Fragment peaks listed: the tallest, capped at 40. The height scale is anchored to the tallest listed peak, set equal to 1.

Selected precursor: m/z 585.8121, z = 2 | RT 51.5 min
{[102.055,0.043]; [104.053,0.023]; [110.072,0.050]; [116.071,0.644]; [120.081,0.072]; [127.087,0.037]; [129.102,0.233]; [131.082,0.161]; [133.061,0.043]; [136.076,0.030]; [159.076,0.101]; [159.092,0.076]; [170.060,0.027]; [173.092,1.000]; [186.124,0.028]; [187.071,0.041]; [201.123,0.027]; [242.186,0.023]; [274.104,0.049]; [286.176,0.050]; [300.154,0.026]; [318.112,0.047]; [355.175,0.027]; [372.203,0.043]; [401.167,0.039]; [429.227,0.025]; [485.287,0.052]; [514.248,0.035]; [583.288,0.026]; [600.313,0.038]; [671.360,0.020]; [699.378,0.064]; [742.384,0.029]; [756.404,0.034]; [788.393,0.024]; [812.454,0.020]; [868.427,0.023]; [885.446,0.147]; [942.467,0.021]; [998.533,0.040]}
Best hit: WGKIDVGEIGP (99%)
PTMs: none
Monoisotopic mass: 1169.6081 Da
Error: +1.3 ppm
Cleavages seen: 8 of 10
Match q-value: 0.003
Protein: Hemoglobin beta-A chain (Q2KKV2)
Position in protein: 16-26
Precursor neutral mass: 1169.610 Da
Peak labels:
116.071 → y1
173.092 → y2
286.176 → y3
372.203 → b3
485.287 → b4
600.313 → b5
699.378 → b6
756.404 → b7
885.446 → b8
998.533 → b9
355.175 → b3-NH3
583.288 → b5-NH3
868.427 → b8-NH3
159.076 → internal-GE-CO
186.124 → internal-GK
187.071 → internal-GE
242.186 → internal-KI
300.154 → internal-GEI
401.167 → internal-DVGE
102.055 → immonium E
159.092 → immonium W

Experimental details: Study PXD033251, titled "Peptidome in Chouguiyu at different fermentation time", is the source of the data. Taxonomy: Siniperca chuatsi. Digestion: none; peptides measured without protease treatment. Run on Q Exactive HF, fragmented with HCD.